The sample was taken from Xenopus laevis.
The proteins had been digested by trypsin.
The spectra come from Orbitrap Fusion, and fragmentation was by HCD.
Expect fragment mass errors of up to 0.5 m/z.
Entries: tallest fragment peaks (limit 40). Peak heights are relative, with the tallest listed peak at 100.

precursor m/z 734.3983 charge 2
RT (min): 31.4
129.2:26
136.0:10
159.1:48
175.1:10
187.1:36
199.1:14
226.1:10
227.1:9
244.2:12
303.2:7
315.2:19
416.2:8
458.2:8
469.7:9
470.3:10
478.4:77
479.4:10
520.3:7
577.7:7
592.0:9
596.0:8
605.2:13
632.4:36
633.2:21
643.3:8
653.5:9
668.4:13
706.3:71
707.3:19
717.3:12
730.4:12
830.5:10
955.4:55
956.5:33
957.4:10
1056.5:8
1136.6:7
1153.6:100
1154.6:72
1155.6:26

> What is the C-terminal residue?
The residue is arginine (R).

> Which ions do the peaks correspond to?
y10 (1153.6) | y8^2 (478.4) | y10 13C (1154.6) | y8 (955.4) | a2 (159.1) | b2 (187.1) | y11-H2O^2 (632.4) | y8 13C (956.5) | b3 (315.2) | y6 (730.4) | y1 (175.1) | y5 (643.3) | y3 (416.2) | y9 (1056.5) | y2 (303.2) | y10^2 (577.7) | y10-NH3 (1136.6)

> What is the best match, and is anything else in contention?
#1 SVQPTPQSNILQR | 99%